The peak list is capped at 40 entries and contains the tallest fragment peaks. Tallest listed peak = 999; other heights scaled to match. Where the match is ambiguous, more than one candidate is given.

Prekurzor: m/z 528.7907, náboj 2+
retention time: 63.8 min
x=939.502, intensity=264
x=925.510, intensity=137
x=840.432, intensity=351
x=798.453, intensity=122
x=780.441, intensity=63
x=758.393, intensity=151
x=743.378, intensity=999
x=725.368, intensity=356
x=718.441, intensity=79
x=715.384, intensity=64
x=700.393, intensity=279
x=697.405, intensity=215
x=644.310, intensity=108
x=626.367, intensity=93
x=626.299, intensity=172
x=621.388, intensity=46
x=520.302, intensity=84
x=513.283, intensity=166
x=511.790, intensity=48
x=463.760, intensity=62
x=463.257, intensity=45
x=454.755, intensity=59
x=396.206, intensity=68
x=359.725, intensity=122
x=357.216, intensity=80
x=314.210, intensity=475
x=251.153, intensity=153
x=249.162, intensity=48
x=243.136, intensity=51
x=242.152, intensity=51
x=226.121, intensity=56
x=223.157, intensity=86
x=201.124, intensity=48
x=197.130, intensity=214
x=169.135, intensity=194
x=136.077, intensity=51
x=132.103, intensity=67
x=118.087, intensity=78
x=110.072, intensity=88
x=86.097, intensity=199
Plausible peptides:
#1 HLYETVPVV | 99%
Mods: none | Formula: C50H77N11O14 | Calculated mass: 1055.5651 Da | Precursor mass error: +1.6 ppm | Explained intensity: 65% | Measured neutral mass: 1055.567 Da
Peak labels: 118.087 -> y1, 314.210 -> y3, 251.153 -> b2, 644.310 -> b5, 743.378 -> b6, 840.432 -> b7, 939.502 -> b8, 396.206 -> b3-H2O, 626.299 -> b5-H2O, 725.368 -> b6-H2O, 223.157 -> a2, 715.384 -> a6, 169.135 -> int VP-CO, 197.130 -> int VP, 201.124 -> int TV, 86.097 -> L/I immonium, 110.072 -> H immonium, 136.077 -> Y immonium

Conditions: Origin (species): Homo sapiens. Sample conditions: run type: fraction series; strain: SK-N-MC expressing HLA-A*02:01; material: cells; health: Ewing sarcoma; treatment: untreated; extract: HLA class I peptides (bb7.2 immunoprecipitation); fraction: 1. The analysis was done without digesting the sample with a protease. Data were collected on Orbitrap Fusion.